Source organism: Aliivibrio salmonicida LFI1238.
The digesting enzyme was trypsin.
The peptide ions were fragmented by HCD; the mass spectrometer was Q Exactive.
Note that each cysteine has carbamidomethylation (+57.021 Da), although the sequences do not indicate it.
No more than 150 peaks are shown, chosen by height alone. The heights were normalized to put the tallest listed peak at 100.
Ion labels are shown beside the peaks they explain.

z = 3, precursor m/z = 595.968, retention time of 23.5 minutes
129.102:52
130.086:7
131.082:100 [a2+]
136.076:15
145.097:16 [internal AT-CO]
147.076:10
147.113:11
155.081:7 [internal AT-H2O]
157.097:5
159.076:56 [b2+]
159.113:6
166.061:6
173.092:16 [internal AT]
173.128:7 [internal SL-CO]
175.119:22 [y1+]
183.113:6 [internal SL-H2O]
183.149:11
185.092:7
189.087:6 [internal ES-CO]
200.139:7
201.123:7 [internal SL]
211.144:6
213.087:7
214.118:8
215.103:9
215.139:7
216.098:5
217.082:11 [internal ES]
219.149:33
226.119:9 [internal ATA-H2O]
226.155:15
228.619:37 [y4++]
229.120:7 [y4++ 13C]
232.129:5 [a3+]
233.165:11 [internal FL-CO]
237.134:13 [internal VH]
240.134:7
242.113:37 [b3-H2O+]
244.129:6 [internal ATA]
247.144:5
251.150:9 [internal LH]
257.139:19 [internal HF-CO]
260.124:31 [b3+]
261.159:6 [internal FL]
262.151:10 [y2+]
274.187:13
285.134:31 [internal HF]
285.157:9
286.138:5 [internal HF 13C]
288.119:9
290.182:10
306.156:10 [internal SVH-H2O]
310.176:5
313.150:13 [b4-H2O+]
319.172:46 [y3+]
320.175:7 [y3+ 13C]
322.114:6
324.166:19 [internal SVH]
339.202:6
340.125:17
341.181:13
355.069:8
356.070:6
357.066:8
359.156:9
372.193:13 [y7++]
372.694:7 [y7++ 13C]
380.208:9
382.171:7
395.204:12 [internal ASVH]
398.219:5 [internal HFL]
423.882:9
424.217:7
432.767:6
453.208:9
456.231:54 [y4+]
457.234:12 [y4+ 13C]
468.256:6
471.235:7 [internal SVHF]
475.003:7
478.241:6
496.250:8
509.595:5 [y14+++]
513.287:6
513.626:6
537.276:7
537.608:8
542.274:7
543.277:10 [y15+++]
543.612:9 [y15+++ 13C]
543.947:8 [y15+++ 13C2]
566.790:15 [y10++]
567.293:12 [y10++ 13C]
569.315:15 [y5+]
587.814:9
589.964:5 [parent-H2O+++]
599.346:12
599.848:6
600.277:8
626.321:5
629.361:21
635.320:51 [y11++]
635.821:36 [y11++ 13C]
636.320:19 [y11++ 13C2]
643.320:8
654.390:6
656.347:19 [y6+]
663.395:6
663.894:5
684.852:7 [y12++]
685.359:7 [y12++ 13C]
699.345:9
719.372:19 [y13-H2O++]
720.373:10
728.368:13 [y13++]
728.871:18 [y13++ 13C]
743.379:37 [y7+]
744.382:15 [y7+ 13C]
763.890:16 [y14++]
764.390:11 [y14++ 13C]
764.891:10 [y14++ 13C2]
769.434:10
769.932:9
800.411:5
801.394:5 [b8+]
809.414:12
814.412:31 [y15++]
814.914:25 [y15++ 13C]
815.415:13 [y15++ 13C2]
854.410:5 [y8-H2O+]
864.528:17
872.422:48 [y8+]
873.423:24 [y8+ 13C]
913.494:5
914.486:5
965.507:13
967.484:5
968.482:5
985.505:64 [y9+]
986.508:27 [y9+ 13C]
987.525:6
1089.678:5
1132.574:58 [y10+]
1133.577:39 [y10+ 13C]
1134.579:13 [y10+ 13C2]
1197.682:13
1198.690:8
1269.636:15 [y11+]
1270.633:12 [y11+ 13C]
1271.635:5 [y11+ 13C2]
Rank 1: SATASVHFLESSLHGSR
Est. probability: 99%
Modified residues: none
Intensity explained: 68%
Cleavages seen: 15 of 16
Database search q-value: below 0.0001
Protein: Oligopeptidase F (VSAL_I1729, B6EN04)
Organism: Aliivibrio salmonicida
Observed mass: 1784.882 Da
Order not shown by the fragments: S1-A2
Another precursor seems to contribute: SDHIFVPKPIHIGVTK/3 at m/z 596.68, with 147.113 -> y1+ | 340.125 -> b3+ | 453.208 -> b4+ | 600.277 -> b5+ | 654.390 -> y6+ | 699.345 -> b6+ | 864.528 -> y8+ | 1089.678 -> y10+